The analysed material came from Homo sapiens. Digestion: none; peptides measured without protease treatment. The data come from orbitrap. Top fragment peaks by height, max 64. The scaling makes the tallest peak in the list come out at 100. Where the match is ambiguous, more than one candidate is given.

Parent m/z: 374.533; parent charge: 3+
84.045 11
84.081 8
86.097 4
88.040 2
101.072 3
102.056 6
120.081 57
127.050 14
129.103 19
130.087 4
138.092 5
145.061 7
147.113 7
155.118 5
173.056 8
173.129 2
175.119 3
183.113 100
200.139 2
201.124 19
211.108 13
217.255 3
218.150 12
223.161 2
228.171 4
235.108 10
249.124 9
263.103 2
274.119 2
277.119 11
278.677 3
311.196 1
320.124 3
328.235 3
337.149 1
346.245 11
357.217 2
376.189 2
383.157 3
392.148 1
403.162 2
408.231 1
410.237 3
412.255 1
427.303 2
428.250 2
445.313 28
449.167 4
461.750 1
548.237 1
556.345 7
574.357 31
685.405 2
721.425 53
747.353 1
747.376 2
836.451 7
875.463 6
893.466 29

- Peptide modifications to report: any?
  No, none to report.

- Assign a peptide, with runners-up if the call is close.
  {"EVGDFEVKAK": "99%"}

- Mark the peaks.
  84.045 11 immonium E-H2O
84.081 8 immonium K-NH3
86.097 4 none
88.040 2 immonium D
101.072 3 none
102.056 6 a1
120.081 57 immonium F
127.050 14 none
129.103 19 y1-H2O
130.087 4 y1-NH3
138.092 5 none
145.061 7 internal-GD-CO
147.113 7 y1
155.118 5 none
173.056 8 internal-GD
173.129 2 none
175.119 3 none
183.113 100 none
200.139 2 y2-H2O
201.124 19 a2
211.108 13 b2-H2O
217.255 3 none
218.150 12 y2
223.161 2 y4 2+
228.171 4 internal-VK
235.108 10 internal-DF-CO
249.124 9 internal-FE-CO
263.103 2 internal-DF
274.119 2 none
277.119 11 internal-FE
278.677 3 y5-H2O 2+
311.196 1 none
320.124 3 internal-GDF
328.235 3 y3-H2O
337.149 1 none
346.245 11 y3
357.217 2 none
376.189 2 internal-FEV
383.157 3 b4-H2O
392.148 1 internal-DFE
403.162 2 none
408.231 1 none
410.237 3 none
412.255 1 none
427.303 2 y4-H2O
428.250 2 internal-EVKA
445.313 28 y4
449.167 4 internal-GDFE
461.750 1 none
548.237 1 b5
556.345 7 y5-H2O
574.357 31 y5
685.405 2 none
721.425 53 y6
747.353 1 none
747.376 2 none
836.451 7 y7
875.463 6 y8-H2O
893.466 29 y8

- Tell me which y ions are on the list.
  y1, y2, y3, y4, y5, y6, y7 and y8.

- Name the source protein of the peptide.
  Ras GTPase-activating-like protein IQGAP1 (IQGAP1, P46940), residues 1597 to 1606.

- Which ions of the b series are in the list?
  b5.

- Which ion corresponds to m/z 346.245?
  That peak, m/z 346.245, is y3: the last 3 residues (KAK), charge 1+.